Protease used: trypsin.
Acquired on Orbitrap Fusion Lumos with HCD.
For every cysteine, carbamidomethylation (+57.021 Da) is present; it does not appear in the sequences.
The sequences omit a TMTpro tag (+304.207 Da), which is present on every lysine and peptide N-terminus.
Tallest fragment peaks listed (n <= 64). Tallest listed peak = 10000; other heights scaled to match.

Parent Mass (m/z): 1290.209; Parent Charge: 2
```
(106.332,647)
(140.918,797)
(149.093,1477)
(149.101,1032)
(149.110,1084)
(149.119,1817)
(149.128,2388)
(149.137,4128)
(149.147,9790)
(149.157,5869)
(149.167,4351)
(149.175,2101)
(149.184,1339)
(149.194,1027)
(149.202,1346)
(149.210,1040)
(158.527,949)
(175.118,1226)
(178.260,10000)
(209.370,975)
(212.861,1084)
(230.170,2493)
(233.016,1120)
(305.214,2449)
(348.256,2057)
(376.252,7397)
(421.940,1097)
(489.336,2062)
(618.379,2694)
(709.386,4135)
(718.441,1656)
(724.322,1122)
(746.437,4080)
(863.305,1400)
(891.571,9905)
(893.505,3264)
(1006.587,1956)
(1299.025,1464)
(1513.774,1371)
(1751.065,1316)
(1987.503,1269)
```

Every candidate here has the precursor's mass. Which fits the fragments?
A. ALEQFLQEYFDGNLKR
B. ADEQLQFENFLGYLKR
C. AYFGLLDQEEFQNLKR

It is A, ALEQFLQEYFDGNLKR. In terms of matched b and y ions, the counts are 8 for A, 2 for B and 2 for C.

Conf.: firm, 99%
Peak identities: 891.571 is y5; 376.252 is b1; 746.437 is b4; 893.505 is b5; 618.379 is b3; 305.214 is intact tag; 489.336 is b2; 348.256 is a1; 1006.587 is b6; 718.441 is a4; 175.118 is y1